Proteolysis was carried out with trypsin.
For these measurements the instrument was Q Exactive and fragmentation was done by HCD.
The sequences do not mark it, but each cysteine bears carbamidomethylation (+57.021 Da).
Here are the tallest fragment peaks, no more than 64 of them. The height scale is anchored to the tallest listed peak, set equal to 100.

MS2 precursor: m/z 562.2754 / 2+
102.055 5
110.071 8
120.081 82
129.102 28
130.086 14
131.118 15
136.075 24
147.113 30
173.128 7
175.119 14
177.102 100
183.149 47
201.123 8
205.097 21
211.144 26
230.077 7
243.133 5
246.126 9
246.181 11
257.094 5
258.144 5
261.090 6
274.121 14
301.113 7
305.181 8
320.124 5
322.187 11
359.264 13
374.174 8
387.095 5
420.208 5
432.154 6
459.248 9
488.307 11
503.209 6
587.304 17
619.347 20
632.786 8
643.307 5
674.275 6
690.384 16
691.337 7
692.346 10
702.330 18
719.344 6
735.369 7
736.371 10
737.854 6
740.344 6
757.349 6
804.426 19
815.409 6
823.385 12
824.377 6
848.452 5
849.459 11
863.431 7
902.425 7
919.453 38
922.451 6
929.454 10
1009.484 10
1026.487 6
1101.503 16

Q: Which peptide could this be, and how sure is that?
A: GFDNAMELVK - 0.99

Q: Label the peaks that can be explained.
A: 177.10 [a2], 120.08 [Imm-F], 919.45 [y8], 147.11 [y1], 129.10 [y1-H2O], 205.10 [b2], 619.35 [y5], 804.43 [y7], 690.38 [y6], 130.09 [y1-NH3], 359.26 [y3], 246.18 [y2], 488.31 [y4], 374.17 [int(MEL)], 230.08 [int(DN)], 902.43 [y8-NH3], 301.11 [int(DNA)], 261.09 [int(ME)], 432.15 [int(DNAM)], 102.06 [Imm-E], 320.12 [b3], 243.13 [int(EL)]

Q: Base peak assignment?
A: m/z 177.102, ion a2, the first 2 residues (GF), charge 1+, minus CO.